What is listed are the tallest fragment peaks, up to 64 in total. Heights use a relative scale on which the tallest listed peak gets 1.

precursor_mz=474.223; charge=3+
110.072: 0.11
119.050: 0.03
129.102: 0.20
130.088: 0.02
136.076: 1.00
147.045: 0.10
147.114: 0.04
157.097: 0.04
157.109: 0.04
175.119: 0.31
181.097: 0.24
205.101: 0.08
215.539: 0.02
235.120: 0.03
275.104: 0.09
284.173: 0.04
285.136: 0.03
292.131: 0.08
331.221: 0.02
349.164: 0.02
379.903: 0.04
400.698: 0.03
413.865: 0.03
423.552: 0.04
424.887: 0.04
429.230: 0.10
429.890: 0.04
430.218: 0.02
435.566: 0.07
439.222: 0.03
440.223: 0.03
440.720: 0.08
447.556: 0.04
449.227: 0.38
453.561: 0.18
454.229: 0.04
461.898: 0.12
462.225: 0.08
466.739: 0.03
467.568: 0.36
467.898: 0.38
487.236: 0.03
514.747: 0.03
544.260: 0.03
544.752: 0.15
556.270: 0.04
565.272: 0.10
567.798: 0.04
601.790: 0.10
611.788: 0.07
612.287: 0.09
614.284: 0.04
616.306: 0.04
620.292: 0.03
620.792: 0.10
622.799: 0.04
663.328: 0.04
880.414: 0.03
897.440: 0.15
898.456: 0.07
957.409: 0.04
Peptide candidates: {"YQTMPHNHQHK": "firm, 99%"}
Elemental formula: C61H89N21O17S
Matched intensity: 44%
Backbone bonds with an ion: 7 of 10
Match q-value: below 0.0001
Precursor neutral mass: 1419.647 Da
Order not fixed by the main ion series: Y1-Q2, N7-Q9
Ion assignments:
mz,ion
110.072,imm H
129.102,y1-18
130.088,y1-17
136.076,imm Y
147.114,y1
275.104,b2-17
284.173,y2
292.131,b2
349.164,internal PHN
400.698,y6^2
440.720,y7-17^2
449.227,y7^2
514.747,y8^2
556.270,y9-18^2
565.272,y9^2
614.284,internal PHNHQ
620.292,y10-18^2
620.792,y10-17^2
663.328,y5
880.414,y7-17
897.440,y7

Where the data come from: Organism(s): Nasonia vitripennis. Proteins were subjected to digestion with trypsin. The data come from Q Exactive HF.